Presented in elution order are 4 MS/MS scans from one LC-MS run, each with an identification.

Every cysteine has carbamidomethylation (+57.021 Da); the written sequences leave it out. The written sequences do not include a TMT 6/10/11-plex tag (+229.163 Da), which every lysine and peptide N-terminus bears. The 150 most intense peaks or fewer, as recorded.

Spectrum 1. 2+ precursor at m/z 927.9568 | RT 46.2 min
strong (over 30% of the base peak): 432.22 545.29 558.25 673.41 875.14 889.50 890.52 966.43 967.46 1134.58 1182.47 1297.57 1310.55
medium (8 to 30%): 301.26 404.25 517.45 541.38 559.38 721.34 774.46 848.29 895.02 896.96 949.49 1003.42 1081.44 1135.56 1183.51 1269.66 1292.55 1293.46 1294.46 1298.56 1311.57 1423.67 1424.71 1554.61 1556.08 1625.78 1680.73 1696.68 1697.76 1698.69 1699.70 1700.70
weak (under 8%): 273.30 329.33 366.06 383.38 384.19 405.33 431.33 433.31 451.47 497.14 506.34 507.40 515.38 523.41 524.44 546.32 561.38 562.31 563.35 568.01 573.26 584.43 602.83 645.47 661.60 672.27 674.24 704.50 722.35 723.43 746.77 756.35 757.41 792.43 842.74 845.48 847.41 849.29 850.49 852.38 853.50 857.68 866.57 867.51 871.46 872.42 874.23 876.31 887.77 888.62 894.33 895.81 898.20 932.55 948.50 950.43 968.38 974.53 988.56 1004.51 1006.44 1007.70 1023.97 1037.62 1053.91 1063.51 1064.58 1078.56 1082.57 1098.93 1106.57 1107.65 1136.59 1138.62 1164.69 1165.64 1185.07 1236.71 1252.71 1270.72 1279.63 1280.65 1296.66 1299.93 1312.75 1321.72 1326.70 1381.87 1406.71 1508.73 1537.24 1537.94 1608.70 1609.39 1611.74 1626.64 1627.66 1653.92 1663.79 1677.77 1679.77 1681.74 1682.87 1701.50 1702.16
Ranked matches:
  AMIQTDNMYPNTAR (near certain)
Protein's organism: Pelagomonas calceolata | Precursor neutral mass: 1853.899 Da
Fragment matches:
* 301.26 = b1
* 404.25 = a2
* 432.22 = b2
* 433.31 = b2 isotope
* 517.45 = a3
* 541.38 = y9 2+
* 545.29 = b3
* 546.32 = b3 isotope
* 558.25 = y5
* 559.38 = y5 isotope
* 673.41 = b4
* 674.24 = b4 isotope
* 721.34 = y6
* 722.35 = y6 isotope
* 756.35 = b5-H2O
* 774.46 = b5
* 852.38 = y7
* 853.50 = y7 isotope
* 871.46 = b6-H2O
* 889.50 = b6
* 890.52 = b6 isotope
* 948.50 = y8-H2O
* 949.49 = y8-NH3
* 950.43 = y8-NH3 isotope
* 966.43 = y8
* 967.46 = y8 isotope
* 1003.42 = b7
* 1004.51 = b7 isotope
* 1063.51 = y9-H2O
* 1064.58 = y9-H2O isotope
* 1081.44 = y9
* 1082.57 = y9 isotope
* 1106.57 = a8
* 1134.58 = b8
* 1135.56 = b8 isotope
* 1182.47 = y10
* 1183.51 = y10 isotope
* 1279.63 = b9-H2O
* 1280.65 = b9-NH3
* 1292.55 = y11-H2O
* 1293.46 = y11-NH3
* 1294.46 = y11-NH3 isotope
* 1297.57 = b9
* 1298.56 = b9 isotope
* 1310.55 = y11
* 1311.57 = y11 isotope
* 1423.67 = y12
* 1424.71 = y12 isotope
* 1508.73 = b11
* 1554.61 = y13
* 1663.79 = b13-NH3
* 1680.73 = b13
* 1681.74 = b13 isotope

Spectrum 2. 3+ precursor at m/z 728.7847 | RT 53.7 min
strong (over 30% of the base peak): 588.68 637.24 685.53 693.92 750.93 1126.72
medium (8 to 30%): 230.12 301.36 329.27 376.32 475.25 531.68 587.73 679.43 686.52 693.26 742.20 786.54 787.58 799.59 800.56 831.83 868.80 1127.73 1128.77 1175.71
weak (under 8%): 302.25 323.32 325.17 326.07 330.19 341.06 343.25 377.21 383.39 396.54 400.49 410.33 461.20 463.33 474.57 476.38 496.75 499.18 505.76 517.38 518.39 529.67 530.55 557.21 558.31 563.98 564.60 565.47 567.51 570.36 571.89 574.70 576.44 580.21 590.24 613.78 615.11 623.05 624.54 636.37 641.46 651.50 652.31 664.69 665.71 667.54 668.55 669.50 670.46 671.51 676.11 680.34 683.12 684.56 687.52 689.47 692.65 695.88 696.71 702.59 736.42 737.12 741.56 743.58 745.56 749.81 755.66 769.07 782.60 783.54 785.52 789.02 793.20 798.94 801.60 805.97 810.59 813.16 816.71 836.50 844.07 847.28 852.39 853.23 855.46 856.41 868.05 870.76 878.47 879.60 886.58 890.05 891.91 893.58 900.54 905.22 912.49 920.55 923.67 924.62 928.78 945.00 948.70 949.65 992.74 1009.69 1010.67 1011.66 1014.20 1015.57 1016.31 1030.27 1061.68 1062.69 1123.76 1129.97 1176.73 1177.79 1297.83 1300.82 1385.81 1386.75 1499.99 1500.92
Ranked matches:
  KTMEINPLNPIVK (near certain)
Protein's organism: Pelagomonas calceolata | Precursor neutral mass: 2183.332 Da
Fragment matches:
* 376.32 = y1
* 377.21 = y1 isotope
* 475.25 = y2 or b4 2+
* 531.68 = b5 2+
* 588.68 = b6 2+
* 637.24 = b7 2+
* 667.54 = y4-H2O
* 668.55 = y4-H2O isotope
* 685.53 = y4
* 686.52 = y4 isotope
* 693.26 = b8 2+
* 750.93 = b9 2+
* 799.59 = y5
* 800.56 = y5 isotope
* 855.46 = b11 2+
* 948.70 = b4
* 949.65 = b4 isotope
* 1009.69 = y7
* 1010.67 = y7 isotope
* 1061.68 = b5
* 1062.69 = b5 isotope
* 1123.76 = y8
* 1175.71 = b6
* 1176.73 = b6 isotope

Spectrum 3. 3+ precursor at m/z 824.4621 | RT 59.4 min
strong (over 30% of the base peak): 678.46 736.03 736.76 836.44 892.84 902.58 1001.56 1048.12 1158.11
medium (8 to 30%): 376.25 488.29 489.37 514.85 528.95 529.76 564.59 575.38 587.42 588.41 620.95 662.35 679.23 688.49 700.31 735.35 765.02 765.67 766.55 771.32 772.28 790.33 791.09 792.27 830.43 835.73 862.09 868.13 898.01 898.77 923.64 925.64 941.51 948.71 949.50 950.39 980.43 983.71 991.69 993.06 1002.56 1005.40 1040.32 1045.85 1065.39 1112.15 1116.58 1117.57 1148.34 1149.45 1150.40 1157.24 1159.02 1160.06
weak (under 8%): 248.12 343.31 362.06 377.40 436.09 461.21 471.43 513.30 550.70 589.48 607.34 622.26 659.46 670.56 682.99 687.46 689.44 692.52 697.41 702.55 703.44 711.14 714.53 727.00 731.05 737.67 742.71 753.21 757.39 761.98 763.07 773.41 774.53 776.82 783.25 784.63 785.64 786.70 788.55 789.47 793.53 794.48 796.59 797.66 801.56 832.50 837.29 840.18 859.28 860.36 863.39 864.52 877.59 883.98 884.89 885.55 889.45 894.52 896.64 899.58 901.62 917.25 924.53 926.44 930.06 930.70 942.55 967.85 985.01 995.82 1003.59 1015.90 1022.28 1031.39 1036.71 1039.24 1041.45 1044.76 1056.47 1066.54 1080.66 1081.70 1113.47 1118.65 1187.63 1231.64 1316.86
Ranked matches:
  LGIKGEALDDAELLSPTDR (near certain)
Protein's organism: Pelagomonas calceolata | Precursor neutral mass: 2470.364 Da
Fragment matches:
* 343.31 = b1
* 488.29 = y4
* 513.30 = b3
* 528.95 = b6 2+
* 564.59 = b7 2+
* 575.38 = y5
* 620.95 = b8 2+
* 678.46 = b9 2+
* 688.49 = y6
* 689.44 = y6 isotope
* 736.03 = b10 2+
* 771.32 = b11 2+
* 836.44 = b12 2+
* 892.84 = b13 2+
* 949.50 = b14 2+
* 980.43 = y16 2+
* 993.06 = b15 2+
* 1001.56 = y9
* 1002.56 = y9 isotope
* 1065.39 = y18 2+
* 1116.58 = y10
* 1117.57 = y10 isotope
* 1149.45 = b18 2+
* 1231.64 = y11

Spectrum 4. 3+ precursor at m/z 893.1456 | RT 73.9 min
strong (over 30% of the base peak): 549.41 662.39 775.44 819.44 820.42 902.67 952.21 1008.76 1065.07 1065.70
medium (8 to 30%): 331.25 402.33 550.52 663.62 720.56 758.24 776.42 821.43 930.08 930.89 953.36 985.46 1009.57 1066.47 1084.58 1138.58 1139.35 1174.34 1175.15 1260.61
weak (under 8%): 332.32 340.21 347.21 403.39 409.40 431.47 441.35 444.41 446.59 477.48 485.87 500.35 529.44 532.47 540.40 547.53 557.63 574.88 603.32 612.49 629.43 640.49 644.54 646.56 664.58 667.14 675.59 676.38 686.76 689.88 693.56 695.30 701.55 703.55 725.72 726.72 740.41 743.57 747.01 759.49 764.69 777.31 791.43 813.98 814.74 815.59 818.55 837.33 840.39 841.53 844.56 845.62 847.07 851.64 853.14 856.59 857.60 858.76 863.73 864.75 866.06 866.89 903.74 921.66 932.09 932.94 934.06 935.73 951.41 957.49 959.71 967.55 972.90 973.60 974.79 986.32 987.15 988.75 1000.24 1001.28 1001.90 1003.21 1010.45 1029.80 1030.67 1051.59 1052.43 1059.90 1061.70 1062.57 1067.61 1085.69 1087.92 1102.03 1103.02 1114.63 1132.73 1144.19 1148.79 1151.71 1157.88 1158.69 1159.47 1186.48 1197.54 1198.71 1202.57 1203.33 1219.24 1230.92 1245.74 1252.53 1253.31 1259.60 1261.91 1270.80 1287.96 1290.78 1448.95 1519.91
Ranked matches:
  QAQYVPLECEEQVVILFAGVR (near certain)
Protein's organism: Pelagomonas calceolata | Precursor neutral mass: 2676.415 Da
Fragment matches:
* 331.25 = y3
* 402.33 = y4
* 403.39 = y4 isotope
* 549.41 = y5
* 550.52 = y5 isotope
* 662.39 = y6
* 720.56 = b4
* 775.44 = y7
* 776.42 = y7 isotope
* 819.44 = b5
* 820.42 = b5 isotope
* 902.67 = b13 2+
* 930.08 = y16 2+
* 952.21 = b14 2+
* 973.60 = y9
* 974.79 = y9 isotope
* 1008.76 = b15 2+
* 1065.07 = b16 2+
* 1138.58 = b17 2+
* 1158.69 = b8
* 1174.34 = b18 2+

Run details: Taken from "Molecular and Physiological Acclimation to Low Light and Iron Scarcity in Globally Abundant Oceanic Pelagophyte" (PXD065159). organism=Pelagomonas calceolata. The study examines how the marine pelagophyte Pelagomonas calceolata acclimates to combined iron and light limitation. Cultures grown at high or low light and iron replete, deplete, or iron-resupplied were sampled at day and night for TMT-labelled proteomics, pooled into five TMT 10-plex sets with internal reference channels and fractionated by high-pH chromatography. Sample conditions: strain: CCMP1756; material: cells; medium: Aquil synthetic seawater; mixed conditions: iron replete, deplete and resupply at high and low light, day and night, plus pooled reference; fraction: 9. Protease used: trypsin. Mass spectrometer: LTQ Orbitrap Velos. Fragmentation method: CID. Fragment masses are of low resolution, good to about 0.5 m/z.